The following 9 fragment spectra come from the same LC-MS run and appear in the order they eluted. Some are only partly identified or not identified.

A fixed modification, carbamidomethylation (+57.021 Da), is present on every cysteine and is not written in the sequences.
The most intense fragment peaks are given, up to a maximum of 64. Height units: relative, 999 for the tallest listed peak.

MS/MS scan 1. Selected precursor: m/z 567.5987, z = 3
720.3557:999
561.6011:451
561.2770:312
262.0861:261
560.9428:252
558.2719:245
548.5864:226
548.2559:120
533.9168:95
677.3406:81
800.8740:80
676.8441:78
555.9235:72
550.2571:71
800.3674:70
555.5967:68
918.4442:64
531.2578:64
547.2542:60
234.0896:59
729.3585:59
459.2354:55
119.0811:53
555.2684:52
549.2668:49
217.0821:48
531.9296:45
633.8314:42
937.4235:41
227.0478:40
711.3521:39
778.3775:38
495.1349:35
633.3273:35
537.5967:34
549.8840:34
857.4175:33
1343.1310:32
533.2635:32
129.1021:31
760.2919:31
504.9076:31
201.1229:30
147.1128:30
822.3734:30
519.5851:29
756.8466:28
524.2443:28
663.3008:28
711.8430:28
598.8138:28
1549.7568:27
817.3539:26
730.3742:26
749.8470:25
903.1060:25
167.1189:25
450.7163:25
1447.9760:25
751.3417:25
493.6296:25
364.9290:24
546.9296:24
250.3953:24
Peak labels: 720.3557 (y13++), 561.6011 (prec-H2O+++), 262.0861 (b2), 533.9168 (y14+++), 677.3406 (y12++ M+1), 800.8740 (y14++ M+1), 676.8441 (y12++), 800.3674 (y14++), 234.0896 (a2), 217.0821 (internal TD), 633.8314 (y11++ M+1), 937.4235 (y8), 711.3521 (y13-H2O++), 633.3273 (y11++), 533.2635 (y9++), 129.1021 (y1-H2O), 201.1229 (internal TV), 147.1128 (y1), 711.8430 (y13-NH3++)
Suggested sequence: TCSSTVKTDDVCVTK (very strong, 99%)
Error: -0.8 ppm; Stretches of unproven order: T5-V6, T8-T14

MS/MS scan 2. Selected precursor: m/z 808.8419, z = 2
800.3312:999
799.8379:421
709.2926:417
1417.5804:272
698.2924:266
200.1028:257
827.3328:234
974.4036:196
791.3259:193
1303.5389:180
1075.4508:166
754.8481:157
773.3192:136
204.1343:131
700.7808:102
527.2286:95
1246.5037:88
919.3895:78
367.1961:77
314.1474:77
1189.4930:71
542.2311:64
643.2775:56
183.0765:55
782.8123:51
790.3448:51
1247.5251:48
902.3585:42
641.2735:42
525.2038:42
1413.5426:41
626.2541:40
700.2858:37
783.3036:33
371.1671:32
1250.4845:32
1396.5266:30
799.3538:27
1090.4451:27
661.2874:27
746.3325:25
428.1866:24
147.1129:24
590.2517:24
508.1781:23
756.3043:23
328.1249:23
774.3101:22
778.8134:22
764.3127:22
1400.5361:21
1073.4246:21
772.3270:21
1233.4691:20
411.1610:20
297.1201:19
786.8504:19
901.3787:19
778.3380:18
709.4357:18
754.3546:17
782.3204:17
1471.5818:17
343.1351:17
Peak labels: 800.3312 (prec-NH3++), 799.8379 (prec-H2O++), 709.2926 (y13++), 1417.5804 (y13), 698.2924 (y6), 200.1028 (b2), 827.3328 (y7), 974.4036 (y8), 1303.5389 (y12), 1075.4508 (y9), 773.3192 (y14++), 204.1343 (y2), 700.7808 (y13-NH3++), 527.2286 (y4), 1246.5037 (y11), 919.3895 (b9), 367.1961 (y3), 314.1474 (b3), 1189.4930 (y10), 542.2311 (b6), 643.2775 (b7), 183.0765 (b2-NH3), 790.3448 (b8), 902.3585 (b9-NH3), 641.2735 (y5), 525.2038 (b6-NH3), 1413.5426 (b13), 626.2541 (b7-NH3), 700.2858 (y13-H2O++), 371.1671 (b4), 1250.4845 (b12), 1396.5266 (b13-NH3), 1090.4451 (b11), 428.1866 (b5), 147.1129 (y1), 764.3127 (y14-H2O++), 1073.4246 (b11-NH3), 1233.4691 (b12-NH3), 411.1610 (b5-NH3), 297.1201 (b3-NH3), 901.3787 (b9-H2O), 343.1351 (internal NGGN)
Suggested sequence: AQNGGNTFEGNCYGK (very strong, 99%)
Error: +0.5 ppm; Stretches of unproven order: none

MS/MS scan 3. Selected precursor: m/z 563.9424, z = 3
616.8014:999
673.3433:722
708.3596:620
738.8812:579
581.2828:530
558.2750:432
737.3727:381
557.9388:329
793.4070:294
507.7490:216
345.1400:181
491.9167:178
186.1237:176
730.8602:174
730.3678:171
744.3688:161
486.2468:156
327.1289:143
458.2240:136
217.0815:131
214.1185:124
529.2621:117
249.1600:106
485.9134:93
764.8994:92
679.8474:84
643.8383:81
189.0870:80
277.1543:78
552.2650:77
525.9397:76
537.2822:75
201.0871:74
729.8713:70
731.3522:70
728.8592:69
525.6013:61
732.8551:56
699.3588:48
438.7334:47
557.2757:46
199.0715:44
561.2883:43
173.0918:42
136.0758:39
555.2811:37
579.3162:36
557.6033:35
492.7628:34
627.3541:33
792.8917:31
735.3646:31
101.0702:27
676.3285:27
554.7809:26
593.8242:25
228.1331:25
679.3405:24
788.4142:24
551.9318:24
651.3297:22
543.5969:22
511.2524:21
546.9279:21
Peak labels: 616.8014 (y11++), 673.3433 (y12++), 581.2828 (y10++), 558.2750 (prec-H2O+++ M+1), 737.3727 (y13++), 557.9388 (prec-H2O+++), 507.7490 (y9++), 345.1400 (b3), 491.9167 (y13+++), 327.1289 (b3-H2O), 458.2240 (b4), 217.0815 (b2), 529.2621 (b5), 189.0870 (a2), 525.9397 (y14+++ M+1), 728.8592 (y13-NH3++), 525.6013 (y14+++), 199.0715 (b2-H2O), 101.0702 (imm Q), 676.3285 (b6), 511.2524 (b5-H2O)
Suggested sequence: DTQLAFGCGVSNKHR (strong, 90%)
Error: +0.0 ppm; Stretches of unproven order: G7-R15

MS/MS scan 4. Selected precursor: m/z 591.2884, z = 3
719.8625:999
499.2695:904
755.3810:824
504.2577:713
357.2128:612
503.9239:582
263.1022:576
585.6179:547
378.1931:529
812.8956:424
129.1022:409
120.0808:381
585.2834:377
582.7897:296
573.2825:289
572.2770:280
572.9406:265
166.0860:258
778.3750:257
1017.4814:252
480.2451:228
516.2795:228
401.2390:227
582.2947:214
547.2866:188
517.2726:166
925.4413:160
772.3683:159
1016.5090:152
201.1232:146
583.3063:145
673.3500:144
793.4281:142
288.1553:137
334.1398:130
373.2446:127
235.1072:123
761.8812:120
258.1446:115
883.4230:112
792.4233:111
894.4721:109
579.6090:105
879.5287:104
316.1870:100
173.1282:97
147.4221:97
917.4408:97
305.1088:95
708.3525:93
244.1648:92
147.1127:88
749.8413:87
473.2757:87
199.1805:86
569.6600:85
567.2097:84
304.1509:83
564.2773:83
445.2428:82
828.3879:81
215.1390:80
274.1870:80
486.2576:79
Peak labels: 719.8625 (y12++), 755.3810 (y6), 504.2577 (y13+++ M+1), 503.9239 (y13+++), 263.1022 (b2), 585.6179 (prec-NH3+++), 378.1931 (y6++), 812.8956 (y14++), 120.0808 (imm F), 585.2834 (prec-H2O+++), 1017.4814 (b9), 480.2451 (y12+++), 517.2726 (y4), 334.1398 (b3), 235.1072 (a2), 749.8413 (b13++), 274.1870 (y2)
Suggested sequence: FDAPFRPADTHNEVR (strong, 90%)
Error: -0.2 ppm; Stretches of unproven order: P4-D9, T10-H11, N12-E13, V14-R15

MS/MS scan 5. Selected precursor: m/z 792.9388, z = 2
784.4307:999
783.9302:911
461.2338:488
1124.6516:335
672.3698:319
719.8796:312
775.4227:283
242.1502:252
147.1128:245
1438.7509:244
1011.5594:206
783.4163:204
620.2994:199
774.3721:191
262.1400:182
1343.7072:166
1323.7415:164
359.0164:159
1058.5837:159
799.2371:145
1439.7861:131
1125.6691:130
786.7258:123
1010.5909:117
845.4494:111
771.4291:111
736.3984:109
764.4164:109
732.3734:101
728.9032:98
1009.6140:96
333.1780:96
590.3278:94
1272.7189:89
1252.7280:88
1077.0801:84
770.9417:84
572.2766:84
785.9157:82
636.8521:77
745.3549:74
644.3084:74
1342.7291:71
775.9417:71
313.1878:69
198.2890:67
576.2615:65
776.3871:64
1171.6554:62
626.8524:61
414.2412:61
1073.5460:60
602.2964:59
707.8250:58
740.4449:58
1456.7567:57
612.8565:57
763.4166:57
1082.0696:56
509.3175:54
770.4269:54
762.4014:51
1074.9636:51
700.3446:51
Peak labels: 784.4307 (prec-NH3++), 783.9302 (prec-H2O++), 461.2338 (y5), 1124.6516 (b10), 672.3698 (y13++), 719.8796 (b14++), 242.1502 (b2), 147.1128 (y1), 1438.7509 (b14), 262.1400 (y2), 1343.7072 (y13), 1323.7415 (b13), 845.4494 (y8), 736.3984 (y14++), 732.3734 (y7), 1009.6140 (b9), 333.1780 (y3), 636.8521 (y12++), 313.1878 (b3), 576.2615 (y6), 1171.6554 (y11), 626.8524 (b12++), 414.2412 (b4), 740.4449 (b7), 509.3175 (b5-H2O)
Suggested sequence: LQATLNVLRDGAADK (very strong, 99%)
Error: -0.0 ppm; Stretches of unproven order: L5-V7, G11-A12

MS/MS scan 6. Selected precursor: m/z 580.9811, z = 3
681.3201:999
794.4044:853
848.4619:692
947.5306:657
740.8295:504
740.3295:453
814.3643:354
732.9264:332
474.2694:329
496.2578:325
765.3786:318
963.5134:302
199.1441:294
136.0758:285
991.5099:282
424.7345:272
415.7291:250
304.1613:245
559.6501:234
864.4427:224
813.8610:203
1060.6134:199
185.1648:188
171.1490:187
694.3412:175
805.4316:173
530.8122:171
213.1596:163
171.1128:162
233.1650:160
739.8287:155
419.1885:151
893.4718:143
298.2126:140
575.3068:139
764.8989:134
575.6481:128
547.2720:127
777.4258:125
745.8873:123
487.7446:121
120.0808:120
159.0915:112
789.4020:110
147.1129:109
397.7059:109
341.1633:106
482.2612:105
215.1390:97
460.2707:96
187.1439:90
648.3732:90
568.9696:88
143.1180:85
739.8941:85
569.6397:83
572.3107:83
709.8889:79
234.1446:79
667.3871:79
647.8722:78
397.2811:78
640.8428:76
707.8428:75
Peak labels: 681.3201 (y5), 794.4044 (y6), 848.4619 (b8), 947.5306 (b9), 474.2694 (b9++), 136.0758 (imm Y), 424.7345 (b8++), 415.7291 (b8-H2O++), 304.1613 (y2), 1060.6134 (b10), 185.1648 (internal VI-CO), 530.8122 (b10++), 213.1596 (internal VI), 171.1128 (internal GL), 419.1885 (y3), 893.4718 (y7), 575.3068 (prec-NH3+++), 777.4258 (b7), 397.7059 (y6++), 341.1633 (y5++), 143.1180 (internal GL-CO)
Suggested sequence: LRSGLYSAVIVYDER (strong, 90%)
Error: +0.5 ppm; Stretches of unproven order: L1-S7, V11-Y12, E14-R15

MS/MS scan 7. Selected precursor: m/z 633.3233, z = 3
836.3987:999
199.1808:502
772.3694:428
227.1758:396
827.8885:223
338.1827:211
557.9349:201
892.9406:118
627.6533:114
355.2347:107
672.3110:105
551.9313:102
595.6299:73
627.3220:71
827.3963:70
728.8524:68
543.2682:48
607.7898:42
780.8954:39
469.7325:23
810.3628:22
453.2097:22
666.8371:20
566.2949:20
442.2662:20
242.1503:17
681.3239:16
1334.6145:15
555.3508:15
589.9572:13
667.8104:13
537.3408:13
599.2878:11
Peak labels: 836.3987 (y13++), 199.1808 (a2), 772.3694 (y12++), 227.1758 (b2), 827.8885 (y13-NH3++), 338.1827 (y2), 557.9349 (y13+++), 892.9406 (y14++), 627.6533 (prec-NH3+++), 355.2347 (b3), 672.3110 (y10++), 595.6299 (y14+++), 627.3220 (prec-H2O+++), 827.3963 (y13-H2O++), 728.8524 (y11++), 543.2682 (y8++), 607.7898 (y9++), 780.8954 (b13++), 469.7325 (y7++), 810.3628 (y6), 453.2097 (y3), 666.8371 (b11++), 566.2949 (y4), 442.2662 (b4), 242.1503 (internal LQ), 681.3239 (y5), 555.3508 (b5), 537.3408 (b5-H2O)
Suggested sequence: LLQSLEEFKEDIDYR (very strong, 99%)
Error: +0.6 ppm; Stretches of unproven order: Y14-R15

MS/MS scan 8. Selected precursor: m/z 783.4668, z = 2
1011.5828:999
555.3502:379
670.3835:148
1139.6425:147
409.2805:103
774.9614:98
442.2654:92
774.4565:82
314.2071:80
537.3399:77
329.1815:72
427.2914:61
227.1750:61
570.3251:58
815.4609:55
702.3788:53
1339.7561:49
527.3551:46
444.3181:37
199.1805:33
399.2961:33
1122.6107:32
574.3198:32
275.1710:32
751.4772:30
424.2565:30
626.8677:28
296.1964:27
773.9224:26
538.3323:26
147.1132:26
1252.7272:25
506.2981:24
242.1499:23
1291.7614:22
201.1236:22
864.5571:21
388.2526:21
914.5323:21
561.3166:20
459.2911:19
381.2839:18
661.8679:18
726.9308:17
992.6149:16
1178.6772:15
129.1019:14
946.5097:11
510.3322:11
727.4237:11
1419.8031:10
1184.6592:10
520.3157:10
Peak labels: 1011.5828 (y9), 555.3502 (b5), 670.3835 (y12++), 1139.6425 (y10), 409.2805 (b4-H2O), 774.9614 (prec-NH3++), 442.2654 (y4-NH3), 774.4565 (prec-H2O++), 314.2071 (b3), 537.3399 (b5-H2O), 329.1815 (internal SLQ), 427.2914 (b4), 227.1750 (b2), 570.3251 (y10++), 815.4609 (y7), 702.3788 (y6), 1339.7561 (y12), 527.3551 (a5), 199.1805 (a2), 399.2961 (a4), 1122.6107 (y10-NH3), 574.3198 (y5), 275.1710 (y2), 751.4772 (b7), 626.8677 (y11++), 296.1964 (b3-H2O), 147.1132 (y1), 1252.7272 (y11), 506.2981 (y9++), 242.1499 (internal LQ), 1291.7614 (b12), 201.1236 (internal LS), 864.5571 (b8), 388.2526 (y3), 914.5323 (y8), 561.3166 (y10-H2O++), 459.2911 (y4), 661.8679 (y12-NH3++), 726.9308 (y13++), 992.6149 (b9), 1178.6772 (b11), 129.1019 (y1-H2O)
Suggested sequence: LLSLQPVLQDAIQK (very strong, 99%)
Error: +0.1 ppm; Stretches of unproven order: none

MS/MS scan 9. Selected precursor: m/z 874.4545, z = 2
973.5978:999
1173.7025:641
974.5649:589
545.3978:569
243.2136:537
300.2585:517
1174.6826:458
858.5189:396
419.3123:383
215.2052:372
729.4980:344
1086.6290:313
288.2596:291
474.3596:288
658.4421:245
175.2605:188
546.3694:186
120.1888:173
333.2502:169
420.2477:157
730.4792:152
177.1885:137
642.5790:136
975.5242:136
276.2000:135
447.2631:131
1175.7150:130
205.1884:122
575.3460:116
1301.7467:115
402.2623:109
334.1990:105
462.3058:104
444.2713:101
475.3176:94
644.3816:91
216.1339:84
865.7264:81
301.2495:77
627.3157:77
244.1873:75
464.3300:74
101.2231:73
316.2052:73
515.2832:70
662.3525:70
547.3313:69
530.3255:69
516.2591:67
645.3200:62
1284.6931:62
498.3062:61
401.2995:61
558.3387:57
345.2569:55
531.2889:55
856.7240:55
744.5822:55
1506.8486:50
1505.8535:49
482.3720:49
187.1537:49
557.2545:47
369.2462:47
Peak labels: -
Suggested sequence: LEGFQSIDEAIAWLR (weak, 60%)

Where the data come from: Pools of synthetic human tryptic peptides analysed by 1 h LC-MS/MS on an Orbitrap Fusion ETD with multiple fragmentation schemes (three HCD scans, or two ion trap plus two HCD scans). Recorded for this sample: run type: standard. Fragmentation by HCD. No biological sample was used; the peptides were synthesised.